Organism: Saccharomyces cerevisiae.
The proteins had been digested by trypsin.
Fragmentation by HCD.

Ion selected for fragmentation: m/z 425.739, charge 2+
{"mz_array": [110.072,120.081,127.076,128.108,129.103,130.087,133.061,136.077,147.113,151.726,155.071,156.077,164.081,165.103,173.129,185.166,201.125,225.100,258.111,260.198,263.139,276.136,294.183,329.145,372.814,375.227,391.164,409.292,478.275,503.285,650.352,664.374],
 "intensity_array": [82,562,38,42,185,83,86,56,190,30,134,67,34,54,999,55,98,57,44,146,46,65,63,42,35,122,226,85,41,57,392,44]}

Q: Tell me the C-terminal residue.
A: Lysine (K).

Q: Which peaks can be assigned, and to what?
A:
y1 147.113
y2 260.198
y3 375.227
y4 503.285
y5 650.352
b2 201.125
y1-H2O 129.103
y1-NH3 130.087
a2 173.129
int(FQ) 276.136
int(FQD) 391.164
immonium F 120.081

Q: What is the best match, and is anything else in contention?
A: SIFQDLK (prob. 0.98)

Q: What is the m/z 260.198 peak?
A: Assignment for m/z 260.198: y2, i.e. the last 2 residues (LK), charge 1+.

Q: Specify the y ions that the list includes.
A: y1, y2, y3, y4 and y5.